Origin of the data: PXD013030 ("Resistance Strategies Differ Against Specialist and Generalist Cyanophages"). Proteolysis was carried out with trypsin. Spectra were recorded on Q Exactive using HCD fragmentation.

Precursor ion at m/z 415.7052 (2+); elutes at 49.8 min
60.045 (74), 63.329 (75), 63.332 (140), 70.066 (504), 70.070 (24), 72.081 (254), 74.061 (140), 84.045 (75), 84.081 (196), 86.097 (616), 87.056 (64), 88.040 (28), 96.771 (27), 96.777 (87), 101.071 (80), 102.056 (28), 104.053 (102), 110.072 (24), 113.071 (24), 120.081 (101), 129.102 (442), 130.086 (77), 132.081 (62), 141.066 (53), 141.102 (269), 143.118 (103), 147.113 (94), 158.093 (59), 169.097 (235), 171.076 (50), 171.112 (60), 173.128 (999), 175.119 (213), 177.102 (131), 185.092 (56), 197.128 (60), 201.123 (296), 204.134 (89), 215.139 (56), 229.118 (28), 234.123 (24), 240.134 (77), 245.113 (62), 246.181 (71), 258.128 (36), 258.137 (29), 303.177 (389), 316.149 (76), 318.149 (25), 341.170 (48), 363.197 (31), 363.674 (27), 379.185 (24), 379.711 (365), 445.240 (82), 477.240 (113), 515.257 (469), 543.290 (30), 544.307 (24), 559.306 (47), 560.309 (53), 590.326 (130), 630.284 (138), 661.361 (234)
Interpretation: SLDPDQR, 0.90
Modified residues: none; Elemental formula: C33H55N11O14; Calculated mass: 829.3930 Da; Precursor error: +3.4 ppm; Backbone bonds with an ion: 4 of 6; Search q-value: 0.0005
Assigned peaks:
y1+	175.119
y2+	303.177
y4+	515.257
y5+	630.284
b2+	201.123
b3+	316.149
y1-NH3+	158.093
y6-NH3++	363.674
a1+	60.045
a2+	173.128
int. LD	229.118
immonium P	70.066
immonium Q-NH3	84.045
immonium L/I	86.097
immonium D	88.040
immonium Q	101.071